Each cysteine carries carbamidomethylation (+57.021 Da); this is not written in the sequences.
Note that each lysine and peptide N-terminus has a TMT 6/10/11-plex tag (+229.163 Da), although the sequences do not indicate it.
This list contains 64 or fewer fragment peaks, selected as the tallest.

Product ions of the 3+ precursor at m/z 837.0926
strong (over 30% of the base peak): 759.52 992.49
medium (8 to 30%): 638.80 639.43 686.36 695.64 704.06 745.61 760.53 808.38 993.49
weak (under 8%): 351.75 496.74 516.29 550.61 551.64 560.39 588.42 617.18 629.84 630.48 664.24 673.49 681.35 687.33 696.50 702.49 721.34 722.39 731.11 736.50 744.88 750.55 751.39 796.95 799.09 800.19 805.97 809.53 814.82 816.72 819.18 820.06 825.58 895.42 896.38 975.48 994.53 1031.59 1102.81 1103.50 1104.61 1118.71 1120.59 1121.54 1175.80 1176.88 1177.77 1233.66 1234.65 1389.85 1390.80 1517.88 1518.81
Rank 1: KDGSGGASGTLQPSSGGGSSNSR (99%)
Chemical formula: C94[13C]8H171N31[15N]2O40
Calculated monoisotopic mass: 2508.2570 Da
Matched intensity: 70%
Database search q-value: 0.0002
From protein: Cyclin-dependent kinase 12 (CDK12, Q9NYV4)
Observed mass: 2508.256 Da
Annotation: {"351.75": "b2^2+", "496.74": "y11^2+", "588.42": "b9^2+", "638.80": "b10^2+", "686.36": "b11-H2O^2+", "695.64": "b11^2+", "702.49": "b2", "721.34": "y8", "722.39": "y8 M+1", "750.55": "b12-H2O^2+", "759.52": "b3 or b12^2+", "808.38": "y9", "809.53": "y9 M+1", "895.42": "y10", "896.38": "y10 M+1", "975.48": "y11-NH3", "992.49": "y11", "993.49": "y11 M+1", "1031.59": "b7", "1103.50": "y12-NH3", "1104.61": "y12-NH3 M+1", "1118.71": "b8", "1120.59": "y12", "1121.54": "y12 M+1", "1233.66": "y13", "1234.65": "y13 M+1", "1389.85": "b11", "1390.80": "b11 M+1", "1517.88": "b12", "1518.81": "b12 M+1"}

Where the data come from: Derived from Homo sapiens. The peptides come from proteins digested with trypsin. Mass spectrometer: Orbitrap Fusion. Fragmentation method: CID. MS2 resolution: low (0.5 m/z tolerance).